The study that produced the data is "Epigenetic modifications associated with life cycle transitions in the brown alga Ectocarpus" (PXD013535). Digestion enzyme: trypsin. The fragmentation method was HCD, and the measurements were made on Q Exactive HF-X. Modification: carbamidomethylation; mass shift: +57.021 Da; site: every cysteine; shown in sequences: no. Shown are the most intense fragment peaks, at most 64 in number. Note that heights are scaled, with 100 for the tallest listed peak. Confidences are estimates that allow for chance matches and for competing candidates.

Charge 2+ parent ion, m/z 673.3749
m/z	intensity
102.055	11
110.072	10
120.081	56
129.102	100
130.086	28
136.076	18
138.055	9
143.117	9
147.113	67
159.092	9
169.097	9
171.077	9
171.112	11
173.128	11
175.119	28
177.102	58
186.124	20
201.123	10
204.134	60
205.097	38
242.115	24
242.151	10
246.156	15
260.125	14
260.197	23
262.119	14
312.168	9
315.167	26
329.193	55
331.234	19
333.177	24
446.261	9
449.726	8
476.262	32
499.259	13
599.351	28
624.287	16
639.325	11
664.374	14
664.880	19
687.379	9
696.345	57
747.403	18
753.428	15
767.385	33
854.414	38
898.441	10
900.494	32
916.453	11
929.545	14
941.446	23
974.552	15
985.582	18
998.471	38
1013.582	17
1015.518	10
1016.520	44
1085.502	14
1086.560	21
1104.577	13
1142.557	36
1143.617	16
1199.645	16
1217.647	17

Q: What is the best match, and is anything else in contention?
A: KGWGTDVATVALK (0.99)

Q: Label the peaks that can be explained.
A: y1+ = 147.11; y2+ = 260.20; y3+ = 331.23; y10+ = 974.55; y12+ = 1217.65; b2+ = 186.12; b9+ = 916.45; b10+ = 1015.52; b11+ = 1086.56; b12+ = 1199.65; y1-H2O+ = 129.10; y1-NH3+ = 130.09; b2-NH3+ = 169.10; b9-H2O+ = 898.44; b9-H2O++ = 449.73; b10-H2O++ = 499.26; prec-H2O++ = 664.37; imm. W = 159.09; prec-H2O++ 13C = 664.88
Looks chimeric with: GFGSGSSAGYFPGR, 2+, precursor 673.81. Ions: y1+ = 175.12; b2+ = 205.10; b3+ = 262.12; y3+ = 329.19; y4+ = 476.26; y5+ = 639.33; y6+ = 696.35; y7+ = 767.39; y8+ = 854.41; y9+ = 941.45; y10+ = 998.47; y11+ = 1085.50